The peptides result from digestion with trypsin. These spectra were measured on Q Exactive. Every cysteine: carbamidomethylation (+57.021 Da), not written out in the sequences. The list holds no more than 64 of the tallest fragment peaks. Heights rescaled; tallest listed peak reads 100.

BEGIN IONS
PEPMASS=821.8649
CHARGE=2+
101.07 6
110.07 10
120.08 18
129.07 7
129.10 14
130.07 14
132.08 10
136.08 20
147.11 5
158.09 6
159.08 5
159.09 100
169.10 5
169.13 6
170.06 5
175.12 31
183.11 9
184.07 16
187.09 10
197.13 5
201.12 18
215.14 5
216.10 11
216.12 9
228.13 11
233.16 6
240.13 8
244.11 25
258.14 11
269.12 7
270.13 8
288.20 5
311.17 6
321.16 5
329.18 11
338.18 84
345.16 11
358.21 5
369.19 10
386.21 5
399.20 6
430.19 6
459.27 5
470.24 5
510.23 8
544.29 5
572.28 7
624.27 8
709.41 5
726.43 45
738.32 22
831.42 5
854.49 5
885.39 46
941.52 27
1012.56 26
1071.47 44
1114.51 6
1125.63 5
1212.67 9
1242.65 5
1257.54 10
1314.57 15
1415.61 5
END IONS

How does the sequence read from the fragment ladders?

The precursor at m/z 821.8649, charge 2+, has a neutral mass of 1641.715 Da.

Here is the y series, read from the C-terminus and starting from water plus a proton (19.018):
y1 175.12: +156.10 = R
y2 338.18: +163.06 = Y
y4 510.23: +172.05 = possibly D + G (order not shown)
y5 624.27: +114.04 = N
y6 738.32: +114.05 = N
y7 885.39: +147.07 = F
y8 1071.47: +186.08 = W
y9 1257.54: +186.07 = W
y10 1314.57: +57.03 = G
y11 1415.61: +101.04 = T
The whole peptide (MH+) lies 227.11 above the last y ion, matching possibly L/I + N, or Q + V (order not shown)

Reading the b ions from the N-terminus, with a proton (1.007) as the start:
b? 129.07: +128.06 = possibly Q, or A + G (order not shown)
b? 228.13: +99.06 = V
b? 329.18: +101.05 = T
b? 386.21: +57.03 = G
b? 572.28: +186.07 = W

That gives (128.06 Da)VTGWWFNN(172.05 Da)YR; these steps do not settle the rest.

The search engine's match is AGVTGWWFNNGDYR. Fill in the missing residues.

128.06: AG, 128.059 by calculation
172.05: GD, 172.048 by calculation
The whole peptide comes to 1641.732 Da, against 1641.715 measured.

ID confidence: 90%
Fragment assignments:
* 101.07 = a2
* 120.08 = Imm-F
* 129.07 = b2
* 136.08 = Imm-Y
* 158.09 = y1-NH3
* 159.08 = int. TG
* 159.09 = Imm-W
* 175.12 = y1
* 183.11 = int. VT-H2O
* 201.12 = int. VT
* 228.13 = b3
* 240.13 = int. GVT-H2O
* 244.11 = int. GW
* 258.14 = int. GVT
* 311.17 = b4-H2O
* 321.16 = y2-NH3
* 329.18 = b4
* 338.18 = y2
* 345.16 = int. TGW
* 358.21 = a5
* 386.21 = b5
* 430.19 = int. GWW
* 510.23 = y4
* 544.29 = a6
* 572.28 = b6
* 624.27 = y5
* 738.32 = y6
* 885.39 = y7
* 1071.47 = y8
* 1257.54 = y9
* 1314.57 = y10
* 1415.61 = y11